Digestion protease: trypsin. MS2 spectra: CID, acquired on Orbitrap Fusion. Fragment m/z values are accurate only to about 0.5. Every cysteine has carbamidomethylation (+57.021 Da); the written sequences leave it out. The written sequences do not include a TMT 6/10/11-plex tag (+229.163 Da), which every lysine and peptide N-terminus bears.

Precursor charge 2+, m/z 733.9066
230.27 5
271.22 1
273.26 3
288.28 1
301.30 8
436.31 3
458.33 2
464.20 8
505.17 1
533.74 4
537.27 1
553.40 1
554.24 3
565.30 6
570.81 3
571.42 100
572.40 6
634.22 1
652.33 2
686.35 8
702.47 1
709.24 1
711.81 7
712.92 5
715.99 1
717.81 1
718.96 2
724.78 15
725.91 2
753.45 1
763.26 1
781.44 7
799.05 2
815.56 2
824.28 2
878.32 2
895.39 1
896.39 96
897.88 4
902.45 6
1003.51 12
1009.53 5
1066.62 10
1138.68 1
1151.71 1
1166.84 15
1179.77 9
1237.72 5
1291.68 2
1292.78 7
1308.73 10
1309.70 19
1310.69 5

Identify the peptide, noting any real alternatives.
AYTSEDLGLLR (confidence 99%)

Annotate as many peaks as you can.
* 571.42 = y_5
* 896.39 = b_6
* 1166.84 = y_10
* 724.78 = precursor-H2O^2
* 1003.51 = y_9
* 1066.62 = b_8
* 1179.77 = b_9
* 464.20 = b_2
* 301.30 = b_1
* 686.35 = y_6
* 1292.78 = b_10
* 781.44 = b_5
* 902.45 = y_8
* 572.40 = y_5+i
* 565.30 = b_3
* 1009.53 = b_7
* 273.26 = a_1
* 554.24 = y_5-NH3
* 436.31 = a_2
* 652.33 = b_4

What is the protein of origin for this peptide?
formate--tetrahydrofolate ligase (PAPYR_5119, A0ABQ8ULD5), residues 471 to 481.

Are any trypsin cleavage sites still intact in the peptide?
None present.

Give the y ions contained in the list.
y5, y6, y8, y9 and y10.

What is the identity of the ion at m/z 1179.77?
Ion b_9 is the peak at m/z 1179.77: the first 9 residues (AYTSEDLGL), charge 1+.